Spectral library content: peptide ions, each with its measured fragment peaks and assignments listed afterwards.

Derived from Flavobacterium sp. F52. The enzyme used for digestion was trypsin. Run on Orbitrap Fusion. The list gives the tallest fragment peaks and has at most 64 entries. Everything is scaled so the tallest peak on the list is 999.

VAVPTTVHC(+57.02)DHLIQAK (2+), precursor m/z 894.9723
329.178 52 y3-17
346.209 75 y3
347.207 54
354.216 29
367.236 34 b4
381.214 39
399.221 38 internal VPTT
452.256 75
459.289 73 y4
531.247 30
557.283 28
569.327 42 b6
571.333 47
573.885 34
609.785 48
616.280 48
637.820 30
651.812 74
661.795 57
661.829 70
673.328 29
678.840 28
687.336 66
709.435 98 y6
710.284 56
713.353 30
751.383 50 y13-18(2+)
752.380 88
760.385 999 y13(2+)
766.403 29
766.451 30
768.396 28
769.419 39
786.408 33 b14(2+)
786.904 64
794.418 35
796.396 52
796.442 30
801.404 28 y14-17(2+)
807.444 31 y7-17
809.916 172 y14(2+)
821.922 99 b15(2+)
822.907 70
824.442 31
830.922 28
845.434 34 y15(2+)
845.938 47 y15(2+) isotope
847.398 32
863.383 35
867.462 61
869.475 38
877.352 28
877.419 32
885.970 181 prec-18(2+)
886.962 79
887.421 29
896.933 121
897.051 28
897.377 88
897.387 66
897.955 84
927.660 30
984.492 62 y8
1444.962 40
Certainty: very high, 99%

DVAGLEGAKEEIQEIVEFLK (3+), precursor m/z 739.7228
215.107 80
256.129 55
286.141 121 b3
343.161 339 b4
371.191 82 internal EIQ
407.262 50 y3
428.249 136 a5
443.217 78
456.246 209 b5
494.278 139 y8-18(2+)
499.250 43
500.268 53 internal KEEI
503.284 96 y8(2+)
515.247 64
536.308 237 y4
550.267 130 b11(2+)
557.286 73
559.826 76 y9(2+)
564.289 61
585.287 88 b6
592.807 77
614.316 43
628.324 162
629.317 45
635.376 475 y5
662.683 65
663.351 50
668.360 77 y18(3+)
670.835 61 b13(2+)
671.345 65
713.345 52 b8
734.388 70
735.352 80 b14(2+)
748.458 355 y6
752.914 114 y12(2+)
753.415 139 y12(2+) isotope
756.382 59
757.366 65
788.431 94 y13(2+)
791.900 65 b15(2+)
808.426 48 y14-17(2+)
808.940 42
816.942 488 y14(2+)
872.459 80 y15-18(2+)
872.954 220 y15-17(2+)
877.498 376 y7
881.465 752 y15(2+)
885.431 163
927.474 39
938.007 181 y16(2+)
938.506 261 y16(2+) isotope
957.514 63 y17-18(2+)
958.533 52
959.511 40
966.519 711 y17(2+)
988.539 84 y8-17
993.031 100 y18-18(2+)
998.511 48
1002.035 999 y18(2+)
1005.557 232 y8
1099.523 240 b11
1101.521 52
1118.647 49 y9
1212.603 73 b12
Certainty: very high, 99%